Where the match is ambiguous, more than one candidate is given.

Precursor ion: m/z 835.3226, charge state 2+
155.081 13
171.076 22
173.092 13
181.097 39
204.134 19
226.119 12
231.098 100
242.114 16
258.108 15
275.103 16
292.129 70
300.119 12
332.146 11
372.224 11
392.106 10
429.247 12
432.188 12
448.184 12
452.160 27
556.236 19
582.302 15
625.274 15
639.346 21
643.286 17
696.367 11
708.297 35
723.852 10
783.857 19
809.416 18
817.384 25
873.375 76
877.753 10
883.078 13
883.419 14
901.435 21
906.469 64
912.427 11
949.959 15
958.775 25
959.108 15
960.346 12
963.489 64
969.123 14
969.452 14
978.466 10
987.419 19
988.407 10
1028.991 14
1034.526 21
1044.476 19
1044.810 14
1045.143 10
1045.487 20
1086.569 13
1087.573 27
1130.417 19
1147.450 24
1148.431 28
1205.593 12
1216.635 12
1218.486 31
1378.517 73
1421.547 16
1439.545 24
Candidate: YQC[Carbamidomethyl]AC[Carbamidomethyl]NPGYHSTPD
Conf.: 99%
Modifications: carbamidomethylation on C3 and carbamidomethylation on C5; Theoretical neutral mass: 1668.6297 Da; Precursor error: +0.6 ppm; Bonds covered: 8 of 13; Protein: Fibrillin-1 (FBN1, P35555); Residues: 1178-1191; Cleavage: one end was not made by the enzyme; Residues whose order the peaks leave open: Y1-Q2, P7-Y9, H10-S11, P13-D14
Explained peaks: 231.098 [y2] | 275.103 [b2-NH3] | 292.129 [b2] | 332.146 [y3] | 392.106 [internal-C[Carbamidomethyl]AC[Carbamidomethyl]] | 432.188 [internal-NPGY] | 452.160 [b3] | 556.236 [y5] | 643.286 [internal-PGYHST] | 873.375 [y8] | 987.419 [y9] | 1130.417 [y10-NH3] | 1147.450 [y10] | 1218.486 [y11] | 1378.517 [y12] | 1421.547 [b12-H2O] | 1439.545 [b12]

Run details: The sample was prepared from Homo sapiens. Protease used: trypsin. Instrument: Orbitrap Fusion Lumos (fragmentation by HCD).